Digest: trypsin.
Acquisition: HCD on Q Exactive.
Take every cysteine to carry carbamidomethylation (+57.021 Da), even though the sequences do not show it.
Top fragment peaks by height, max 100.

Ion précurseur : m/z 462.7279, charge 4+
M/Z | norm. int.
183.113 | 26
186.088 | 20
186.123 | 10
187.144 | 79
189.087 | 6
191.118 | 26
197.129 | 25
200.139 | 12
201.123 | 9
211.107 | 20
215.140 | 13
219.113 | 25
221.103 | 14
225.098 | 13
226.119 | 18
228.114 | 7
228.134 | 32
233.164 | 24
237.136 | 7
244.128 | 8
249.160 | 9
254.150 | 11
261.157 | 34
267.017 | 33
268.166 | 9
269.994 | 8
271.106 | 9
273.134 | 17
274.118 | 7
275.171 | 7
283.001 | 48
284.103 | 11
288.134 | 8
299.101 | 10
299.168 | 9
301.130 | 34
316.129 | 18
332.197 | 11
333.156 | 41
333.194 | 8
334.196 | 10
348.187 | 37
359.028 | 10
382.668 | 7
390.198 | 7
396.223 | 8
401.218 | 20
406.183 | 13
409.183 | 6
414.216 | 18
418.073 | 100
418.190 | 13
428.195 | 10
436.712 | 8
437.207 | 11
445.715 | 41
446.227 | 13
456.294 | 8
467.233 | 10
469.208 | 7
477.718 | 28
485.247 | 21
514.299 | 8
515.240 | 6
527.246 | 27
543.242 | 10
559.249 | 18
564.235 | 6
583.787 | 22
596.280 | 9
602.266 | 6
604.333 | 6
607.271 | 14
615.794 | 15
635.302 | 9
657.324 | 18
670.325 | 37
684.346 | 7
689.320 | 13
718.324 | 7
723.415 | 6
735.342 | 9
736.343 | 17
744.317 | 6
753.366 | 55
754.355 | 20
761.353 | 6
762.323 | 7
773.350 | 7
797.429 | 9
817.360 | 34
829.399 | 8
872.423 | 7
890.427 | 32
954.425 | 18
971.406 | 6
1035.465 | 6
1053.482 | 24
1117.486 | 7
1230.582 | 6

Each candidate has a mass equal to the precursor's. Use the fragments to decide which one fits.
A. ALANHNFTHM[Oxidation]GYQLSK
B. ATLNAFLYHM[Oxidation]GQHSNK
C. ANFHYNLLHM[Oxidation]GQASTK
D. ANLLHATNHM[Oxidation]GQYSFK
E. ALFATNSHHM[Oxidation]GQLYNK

Answer: B, ATLNAFLYHM[Oxidation]GQHSNK. b and y ions that find a matching peak: 1 for A, 13 for B, 2 for C, 2 for D and 4 for E.

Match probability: 0.99
What each peak is: 753.366 y7-CH4SO | 333.156 internal NAF | 445.715 y8-CH4SO^2 | 348.187 y3 | 670.325 y6 | 261.157 y2 | 817.360 y7 | 890.427 y8-CH4SO | 477.718 y8^2 | 527.246 y9-CH4SO^2 | 1053.482 y9-CH4SO | 583.787 y10-CH4SO^2 | 485.247 y4 | 414.216 internal LYH | 954.425 y8 | 657.324 y11-CH4SO^2 | 559.249 y9^2 | 615.794 y10^2 | 607.271 y10-NH3^2 | 689.320 y11^2 | 332.197 internal AFL | 467.233 y4-H2O | 596.280 y5-NH3 | 268.166 b3-H2O | 829.399 y14-H2O^2 | 244.128 y2-NH3 | 773.350 y13-NH3^2 | 469.208 y8-NH3^2 | 1117.486 y9 | 409.183 y7^2 | 1230.582 y10